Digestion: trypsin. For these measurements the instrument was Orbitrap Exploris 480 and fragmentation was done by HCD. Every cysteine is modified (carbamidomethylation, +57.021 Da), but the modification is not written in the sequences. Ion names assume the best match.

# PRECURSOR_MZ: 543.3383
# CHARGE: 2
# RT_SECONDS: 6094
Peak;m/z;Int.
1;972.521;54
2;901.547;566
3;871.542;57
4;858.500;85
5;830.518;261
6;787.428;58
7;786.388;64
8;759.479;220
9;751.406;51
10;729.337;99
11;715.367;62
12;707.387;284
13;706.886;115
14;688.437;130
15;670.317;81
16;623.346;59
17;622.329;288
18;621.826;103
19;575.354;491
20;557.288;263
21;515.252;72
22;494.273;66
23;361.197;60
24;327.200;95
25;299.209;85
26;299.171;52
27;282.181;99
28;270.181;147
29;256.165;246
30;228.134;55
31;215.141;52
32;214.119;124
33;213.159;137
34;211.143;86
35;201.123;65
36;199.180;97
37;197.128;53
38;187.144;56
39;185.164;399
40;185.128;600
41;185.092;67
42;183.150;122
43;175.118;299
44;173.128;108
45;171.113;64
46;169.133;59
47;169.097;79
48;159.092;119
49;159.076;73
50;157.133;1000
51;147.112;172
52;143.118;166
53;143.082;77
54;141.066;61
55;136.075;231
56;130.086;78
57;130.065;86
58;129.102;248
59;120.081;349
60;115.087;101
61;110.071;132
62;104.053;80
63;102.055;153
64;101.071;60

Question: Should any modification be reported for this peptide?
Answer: No, none to report.

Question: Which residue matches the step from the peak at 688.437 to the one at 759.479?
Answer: The observed gap, 71.042, agrees with the residue mass of alanine (A), 71.037.

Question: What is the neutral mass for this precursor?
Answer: Multiplying (m/z − 1.00728) by 2 gives a neutral mass of 1084.662 Da.

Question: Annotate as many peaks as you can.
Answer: y1 at 147.112, y5 at 575.354, y6 at 688.437, y7 at 759.479, y8 at 830.518, y9 at 901.547, b2 at 185.128, b3 at 256.165, b4 at 327.200, y1-H2O at 129.102, y1-NH3 at 130.086, a2 at 157.133, a4 at 299.209, AA-CO internal at 115.087, AA internal at 143.082, IP-CO internal at 183.150, IP internal at 211.143, AAA internal at 214.119, AIP internal at 282.181, Imm-F at 120.081

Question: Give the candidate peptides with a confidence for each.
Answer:
  AIAAAIPLAFK | near certain, 99%

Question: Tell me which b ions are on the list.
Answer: b2, b3 and b4.

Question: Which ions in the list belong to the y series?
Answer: y1, y5, y6, y7, y8 and y9.

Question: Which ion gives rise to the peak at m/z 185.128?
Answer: Ion: b2. m/z: 185.128. Corresponds to the first 2 residues (AI), charge 1+.